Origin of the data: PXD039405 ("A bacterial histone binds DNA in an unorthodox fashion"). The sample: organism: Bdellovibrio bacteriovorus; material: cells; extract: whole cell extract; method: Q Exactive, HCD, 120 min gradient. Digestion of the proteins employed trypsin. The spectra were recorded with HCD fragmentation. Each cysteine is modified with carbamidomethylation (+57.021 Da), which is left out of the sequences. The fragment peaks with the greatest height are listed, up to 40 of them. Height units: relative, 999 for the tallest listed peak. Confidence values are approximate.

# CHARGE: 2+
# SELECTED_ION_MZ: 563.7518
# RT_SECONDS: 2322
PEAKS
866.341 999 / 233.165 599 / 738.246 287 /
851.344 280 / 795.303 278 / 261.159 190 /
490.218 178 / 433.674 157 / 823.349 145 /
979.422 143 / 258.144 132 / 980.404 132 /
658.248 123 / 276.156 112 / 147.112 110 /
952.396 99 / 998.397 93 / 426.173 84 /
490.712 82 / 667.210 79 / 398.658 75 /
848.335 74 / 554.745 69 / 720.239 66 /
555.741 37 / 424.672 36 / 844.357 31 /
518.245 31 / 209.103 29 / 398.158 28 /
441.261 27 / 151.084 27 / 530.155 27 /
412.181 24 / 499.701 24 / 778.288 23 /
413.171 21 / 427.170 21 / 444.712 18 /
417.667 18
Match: FLAHCAEEK, carrying a sodium ion in place of a proton (+21.982 Da) at an undetermined site
Match confidence: 90%
Could also be: none
Explained peaks: 147.112: y(1), 209.103: internal AH, 233.165: a(2), 258.144: y(2)-H2O, 261.159: b(2), 276.156: y(2), 398.158: y(6) 2+, 424.672: y(7)-H2O 2+, 426.173: b(7) 2+, 433.674: y(7) 2+, 490.218: y(8) 2+, 554.745: precursor-H2O 2+, 658.248: y(5), 778.288: y(6)-NH3, 795.303: y(6), 823.349: a(7), 848.335: y(7)-H2O, 851.344: b(7), 866.341: y(7), 979.422: y(8)